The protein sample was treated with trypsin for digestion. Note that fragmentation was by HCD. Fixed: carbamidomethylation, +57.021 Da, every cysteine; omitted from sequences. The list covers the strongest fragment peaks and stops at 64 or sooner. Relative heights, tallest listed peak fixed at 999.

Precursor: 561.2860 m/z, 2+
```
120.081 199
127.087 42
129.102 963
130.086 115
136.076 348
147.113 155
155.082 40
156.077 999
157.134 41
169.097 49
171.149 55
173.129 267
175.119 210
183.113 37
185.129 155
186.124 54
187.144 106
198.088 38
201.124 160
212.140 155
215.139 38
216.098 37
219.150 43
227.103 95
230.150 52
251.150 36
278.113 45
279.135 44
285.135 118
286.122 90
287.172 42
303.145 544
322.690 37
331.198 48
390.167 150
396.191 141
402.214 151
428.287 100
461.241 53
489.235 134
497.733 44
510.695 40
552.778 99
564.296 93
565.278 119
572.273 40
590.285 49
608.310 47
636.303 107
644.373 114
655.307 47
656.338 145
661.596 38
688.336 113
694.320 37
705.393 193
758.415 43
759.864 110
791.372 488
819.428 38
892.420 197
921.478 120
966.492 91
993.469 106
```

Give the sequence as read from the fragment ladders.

Precursor m/z = 561.2860, charge = 2+, neutral mass = 1120.557 Da.

y series, C-terminal residue first, counted from water plus a proton (19.018):
y1 156.077: +137.059 = H
y2 303.145: +147.068 = F
y3 402.214: +99.069 = V
y4 565.278: +163.064 = Y
y5 694.320: +129.042 = E
y6 791.372: +97.052 = P
y7 892.420: +101.048 = T
y8 993.469: +101.049 = T
Gap from the last y ion to MH+: 128.10 = K

Here is the b series, read from the N-terminus and starting from a proton (1.007):
b2 230.150: +229.143 = tentatively K + T, order unknown
b3 331.198: +101.048 = T
b(n) 819.428: +488.230 = a gap (residues unknown)
b(n) 966.492: +147.064 = F
The last b ion falls 137.06 short of MH+ minus water, which corresponds to H

So the match is KTTPEYVFH, and its mass works out to 1120.555 Da.

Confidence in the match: firm, 99%
Peak labels:
156.077: y1
303.145: y2
402.214: y3
565.278: y4
694.320: y5
791.372: y6
396.191: y6++
892.420: y7
993.469: y8
230.150: b2
331.198: b3
819.428: b7
966.492: b8
285.135: y2-H2O
212.140: b2-H2O
552.778: p-NH3++
227.103: int PE
390.167: int PEY
489.235: int PEYV
636.303: int PEYVF
120.081: immonium F
136.076: immonium Y